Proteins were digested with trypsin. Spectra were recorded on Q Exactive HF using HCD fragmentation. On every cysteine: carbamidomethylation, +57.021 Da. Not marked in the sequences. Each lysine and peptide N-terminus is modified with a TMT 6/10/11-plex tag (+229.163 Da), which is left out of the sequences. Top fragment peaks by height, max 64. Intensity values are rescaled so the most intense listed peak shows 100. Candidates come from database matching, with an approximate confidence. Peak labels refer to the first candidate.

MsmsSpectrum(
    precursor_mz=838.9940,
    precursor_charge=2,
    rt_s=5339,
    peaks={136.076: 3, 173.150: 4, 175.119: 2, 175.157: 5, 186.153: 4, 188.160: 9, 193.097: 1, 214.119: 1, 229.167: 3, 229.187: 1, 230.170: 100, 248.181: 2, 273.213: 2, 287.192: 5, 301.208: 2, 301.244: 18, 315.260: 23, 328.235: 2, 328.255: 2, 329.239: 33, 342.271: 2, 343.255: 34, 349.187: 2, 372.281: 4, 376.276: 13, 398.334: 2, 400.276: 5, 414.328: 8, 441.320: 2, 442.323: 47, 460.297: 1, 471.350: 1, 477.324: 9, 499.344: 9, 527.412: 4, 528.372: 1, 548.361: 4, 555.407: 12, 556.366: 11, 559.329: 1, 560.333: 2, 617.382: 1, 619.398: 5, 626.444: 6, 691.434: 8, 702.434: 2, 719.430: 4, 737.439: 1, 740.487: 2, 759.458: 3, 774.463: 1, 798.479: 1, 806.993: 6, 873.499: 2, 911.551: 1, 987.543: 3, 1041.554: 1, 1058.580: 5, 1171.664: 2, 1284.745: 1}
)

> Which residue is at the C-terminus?
Lysine (K).

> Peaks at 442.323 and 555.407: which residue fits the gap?
The residue matching the gap of 113.084 is leucine or isoleucine (L/I), residue mass 113.084.

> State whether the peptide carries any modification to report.
Yes, this peptide carries oxidation on M8.

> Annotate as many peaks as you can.
376.276 y1 +K | 477.324 y2 +T | 548.361 y3 +A | 619.398 y4 +A | 329.239 b1 +V | 442.323 b2 +L | 555.407 b3 +I | 626.444 b4 +A | 740.487 b5 +N | 911.551 b7 +NG | 1058.580 b8 +M[Oxidation] | 460.297 y2-NH3 | 702.434 y5-CH4SO | 759.458 y6-CH4SO | 873.499 y7-CH4SO | 987.543 y8-CH4SO | 1171.664 y10-CH4SO | 1284.745 y11-CH4SO | 1041.554 b8-NH3 | 301.244 a1 | 414.328 a2 | 527.412 a3 | 806.993 p-CH4SO²⁺ | 230.170 intact tag

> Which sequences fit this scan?
VLIANNGM[Oxidation]AATK [firm]

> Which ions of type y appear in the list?
y1, y2, y3 and y4.

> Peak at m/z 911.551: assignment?
For m/z 911.551, the assignment is b7: the first 7 residues (VLIANNG), charge 1+.